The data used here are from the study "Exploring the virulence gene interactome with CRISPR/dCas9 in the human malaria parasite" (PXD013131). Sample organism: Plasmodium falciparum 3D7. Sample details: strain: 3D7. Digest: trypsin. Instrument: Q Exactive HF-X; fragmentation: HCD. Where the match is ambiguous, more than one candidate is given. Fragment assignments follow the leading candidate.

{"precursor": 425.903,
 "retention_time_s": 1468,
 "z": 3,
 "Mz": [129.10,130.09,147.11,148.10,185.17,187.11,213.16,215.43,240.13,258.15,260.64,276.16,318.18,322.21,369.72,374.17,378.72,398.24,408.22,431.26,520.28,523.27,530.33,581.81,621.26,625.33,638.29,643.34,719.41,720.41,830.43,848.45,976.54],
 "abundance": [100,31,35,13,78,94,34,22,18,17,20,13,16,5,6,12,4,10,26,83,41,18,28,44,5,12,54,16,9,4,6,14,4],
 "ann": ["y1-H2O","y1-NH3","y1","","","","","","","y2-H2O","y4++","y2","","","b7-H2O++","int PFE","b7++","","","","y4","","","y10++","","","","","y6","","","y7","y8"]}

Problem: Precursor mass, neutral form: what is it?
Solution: It is 1274.687 Da, since (m/z − 1.00728) × 3 gives that value.

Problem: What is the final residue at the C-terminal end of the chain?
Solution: It is lysine (K).

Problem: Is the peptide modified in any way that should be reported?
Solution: No, nothing to report.

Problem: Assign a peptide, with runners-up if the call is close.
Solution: LGEKEKAPFEK (confidence 99%)

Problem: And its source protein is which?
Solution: High mobility group protein B1 (PF3D7_1202900, Q8I616), residues 64 to 74.

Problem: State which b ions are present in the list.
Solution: b7.

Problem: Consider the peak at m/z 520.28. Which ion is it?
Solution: m/z 520.28 = y4; the last 4 residues (PFEK), charge 1+.

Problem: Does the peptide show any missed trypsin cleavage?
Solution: Missed cleavage count: 2; located after K4 and K6.